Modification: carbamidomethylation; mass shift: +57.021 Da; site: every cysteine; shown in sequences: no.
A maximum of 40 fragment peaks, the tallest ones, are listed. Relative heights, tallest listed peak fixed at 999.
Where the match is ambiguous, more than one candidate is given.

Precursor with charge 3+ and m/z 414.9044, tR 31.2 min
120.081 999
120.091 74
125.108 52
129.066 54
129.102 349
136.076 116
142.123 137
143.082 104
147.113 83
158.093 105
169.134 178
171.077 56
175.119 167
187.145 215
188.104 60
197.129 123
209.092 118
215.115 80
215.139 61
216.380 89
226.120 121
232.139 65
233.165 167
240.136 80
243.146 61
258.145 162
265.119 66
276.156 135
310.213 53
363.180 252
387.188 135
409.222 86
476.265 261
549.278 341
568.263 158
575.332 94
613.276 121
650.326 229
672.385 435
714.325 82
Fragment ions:
mz,ion
158.093,y(1)-17
175.119,y(1)
188.104,a(2)
215.115,y(2)-17
232.139,y(2)
310.213,internal PVI
363.180,y(3)
476.265,y(4)
575.332,y(5)
672.385,y(6)
Top hit: NTLNKPVIMGR, 99%
PTMs: none
Intensity explained: 25%
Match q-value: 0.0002
Protein: Dihydrofolate reductase (folA, B4F2I5)
Position in protein: 35-45
Observed mass: 1241.691 Da

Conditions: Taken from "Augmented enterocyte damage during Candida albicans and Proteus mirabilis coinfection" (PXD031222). Species listed for the study: Candida albicans and Proteus mirabilis HI4320. Experimental condition: strain: HI4320; medium: KBM cell culture medium; treatment: none (unconditioned medium); time: 5 h. Cleaved with trypsin. These spectra were measured on Q Exactive HF.